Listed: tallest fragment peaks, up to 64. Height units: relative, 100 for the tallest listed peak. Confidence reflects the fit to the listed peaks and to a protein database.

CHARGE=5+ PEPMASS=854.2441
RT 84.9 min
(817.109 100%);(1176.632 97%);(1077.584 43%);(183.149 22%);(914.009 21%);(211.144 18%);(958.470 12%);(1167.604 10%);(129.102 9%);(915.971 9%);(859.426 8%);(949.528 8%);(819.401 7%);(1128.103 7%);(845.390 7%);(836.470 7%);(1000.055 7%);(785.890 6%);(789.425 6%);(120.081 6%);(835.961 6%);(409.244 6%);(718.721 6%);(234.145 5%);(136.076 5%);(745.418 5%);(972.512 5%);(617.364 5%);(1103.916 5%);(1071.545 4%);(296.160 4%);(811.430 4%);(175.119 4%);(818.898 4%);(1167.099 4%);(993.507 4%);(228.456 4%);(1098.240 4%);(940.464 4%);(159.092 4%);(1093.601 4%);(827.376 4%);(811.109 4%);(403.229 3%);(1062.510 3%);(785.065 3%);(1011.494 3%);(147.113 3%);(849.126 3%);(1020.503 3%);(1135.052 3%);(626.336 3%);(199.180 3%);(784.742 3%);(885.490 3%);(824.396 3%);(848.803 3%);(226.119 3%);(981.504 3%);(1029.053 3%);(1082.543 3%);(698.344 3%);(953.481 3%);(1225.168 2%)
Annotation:
ion	m/z
y1+	147.113
y2+	234.145
y6+	617.364
y7+	745.418
y14++	835.961
y15++	885.490
y16++	914.009
y17++	949.528
y18++	1000.055
y23+++	849.126
y29+++	1071.545
y30+++	1103.916
b7+	845.390
b8+	958.470
b18++	1020.503
b20++	1135.052
y1-H2O+	129.102
b7-H2O+	827.376
b8-H2O+	940.464
b18-H2O++	1011.494
b19-NH3++	1062.510
imm. F	120.081
imm. W	159.092
y14++ M+1	836.470
Likeliest peptide: LKEEEESLPGFVNLHSTETQTAGVIDRWELLQAQALSK
Posterior probability: 90%
Mods: none
Molecular formula: C188H300N50O63
Monoisotopic mass: 4266.1808 Da
Mass error: +0.8 ppm
Share of listed intensity explained: 24%
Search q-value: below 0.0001
From protein: Nesprin-1 (SYNE1, Q8NF91)
Protein positions: 8394-8431

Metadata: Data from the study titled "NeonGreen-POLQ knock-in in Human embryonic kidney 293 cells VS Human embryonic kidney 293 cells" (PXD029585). The sample analysed here came from Homo sapiens. Conditions of this sample: strain: HEK-293T; material: nuclear extract; extract: mNeonGreen-Trap immunoprecipitation. Enzyme used for proteolysis: trypsin. Setup: Orbitrap Exploris 480, HCD.